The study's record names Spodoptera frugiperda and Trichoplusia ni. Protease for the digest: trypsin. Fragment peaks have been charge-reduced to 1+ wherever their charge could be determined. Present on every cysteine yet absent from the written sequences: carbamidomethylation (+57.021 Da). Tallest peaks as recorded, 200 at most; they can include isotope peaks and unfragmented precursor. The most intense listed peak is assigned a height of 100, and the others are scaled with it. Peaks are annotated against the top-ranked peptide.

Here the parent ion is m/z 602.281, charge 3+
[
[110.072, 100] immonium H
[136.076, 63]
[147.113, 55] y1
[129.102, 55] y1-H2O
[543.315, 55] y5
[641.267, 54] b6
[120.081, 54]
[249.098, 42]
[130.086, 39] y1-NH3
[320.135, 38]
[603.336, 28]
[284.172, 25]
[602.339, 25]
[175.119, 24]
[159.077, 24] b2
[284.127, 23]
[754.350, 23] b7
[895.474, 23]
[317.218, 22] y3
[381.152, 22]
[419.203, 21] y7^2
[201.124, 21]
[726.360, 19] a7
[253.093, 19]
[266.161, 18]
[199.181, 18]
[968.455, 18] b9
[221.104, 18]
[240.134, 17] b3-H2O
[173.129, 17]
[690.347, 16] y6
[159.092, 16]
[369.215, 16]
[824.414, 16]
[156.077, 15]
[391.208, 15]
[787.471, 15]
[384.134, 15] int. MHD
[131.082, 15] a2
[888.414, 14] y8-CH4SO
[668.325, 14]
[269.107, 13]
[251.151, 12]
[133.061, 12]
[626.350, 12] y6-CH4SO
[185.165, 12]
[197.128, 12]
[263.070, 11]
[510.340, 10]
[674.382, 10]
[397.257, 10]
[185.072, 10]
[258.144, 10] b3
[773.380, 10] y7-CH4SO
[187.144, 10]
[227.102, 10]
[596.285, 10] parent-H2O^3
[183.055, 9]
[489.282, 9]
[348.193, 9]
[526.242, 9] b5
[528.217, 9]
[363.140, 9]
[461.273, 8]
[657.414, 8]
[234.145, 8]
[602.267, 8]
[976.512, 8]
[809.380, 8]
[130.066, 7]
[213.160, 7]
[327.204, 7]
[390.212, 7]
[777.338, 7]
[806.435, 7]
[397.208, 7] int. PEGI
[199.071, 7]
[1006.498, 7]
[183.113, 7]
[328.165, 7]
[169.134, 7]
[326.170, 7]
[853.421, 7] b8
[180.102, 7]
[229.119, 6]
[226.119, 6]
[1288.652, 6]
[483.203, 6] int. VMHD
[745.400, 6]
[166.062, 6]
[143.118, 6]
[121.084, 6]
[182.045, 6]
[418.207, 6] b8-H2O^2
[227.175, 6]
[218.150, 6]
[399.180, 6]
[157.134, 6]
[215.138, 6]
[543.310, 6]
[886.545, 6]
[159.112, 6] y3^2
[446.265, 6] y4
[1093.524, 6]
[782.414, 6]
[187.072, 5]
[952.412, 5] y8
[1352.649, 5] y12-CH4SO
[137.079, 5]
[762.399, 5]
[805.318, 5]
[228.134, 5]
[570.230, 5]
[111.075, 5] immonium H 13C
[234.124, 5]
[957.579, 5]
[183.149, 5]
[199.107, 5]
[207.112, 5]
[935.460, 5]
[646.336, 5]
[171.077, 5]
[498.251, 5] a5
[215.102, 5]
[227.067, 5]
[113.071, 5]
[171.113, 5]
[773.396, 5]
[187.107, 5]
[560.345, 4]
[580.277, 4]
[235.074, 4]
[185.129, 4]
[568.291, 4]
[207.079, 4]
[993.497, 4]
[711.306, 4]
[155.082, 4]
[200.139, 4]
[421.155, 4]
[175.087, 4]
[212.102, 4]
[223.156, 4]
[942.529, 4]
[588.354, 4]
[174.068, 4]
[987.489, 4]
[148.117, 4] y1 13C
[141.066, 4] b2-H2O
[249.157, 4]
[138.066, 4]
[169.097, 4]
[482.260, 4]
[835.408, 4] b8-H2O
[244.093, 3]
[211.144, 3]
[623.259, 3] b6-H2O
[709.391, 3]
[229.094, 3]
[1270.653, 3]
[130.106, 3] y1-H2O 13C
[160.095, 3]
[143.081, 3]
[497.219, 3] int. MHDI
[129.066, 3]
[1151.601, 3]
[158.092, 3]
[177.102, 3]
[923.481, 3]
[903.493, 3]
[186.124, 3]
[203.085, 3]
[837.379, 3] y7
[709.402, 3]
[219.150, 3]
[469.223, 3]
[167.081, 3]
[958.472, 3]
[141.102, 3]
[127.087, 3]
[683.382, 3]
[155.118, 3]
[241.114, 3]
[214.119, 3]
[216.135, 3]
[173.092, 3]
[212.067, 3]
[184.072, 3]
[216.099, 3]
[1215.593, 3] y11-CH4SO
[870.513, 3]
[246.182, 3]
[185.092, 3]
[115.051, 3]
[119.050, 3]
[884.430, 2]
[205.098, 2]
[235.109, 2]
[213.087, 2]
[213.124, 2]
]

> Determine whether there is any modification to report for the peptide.
Yes. What should be reported: oxidation on M10 and oxidation on M11.

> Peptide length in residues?
Residue count: 16.

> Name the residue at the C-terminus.
Residue: lysine (K).

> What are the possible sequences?
ASVMHDIVDM(+15.99)M(+15.99)PEGIK
Confidence in the match: firm, 99%

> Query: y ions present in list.
y1, y3, y4, y5, y6, y7 and y8.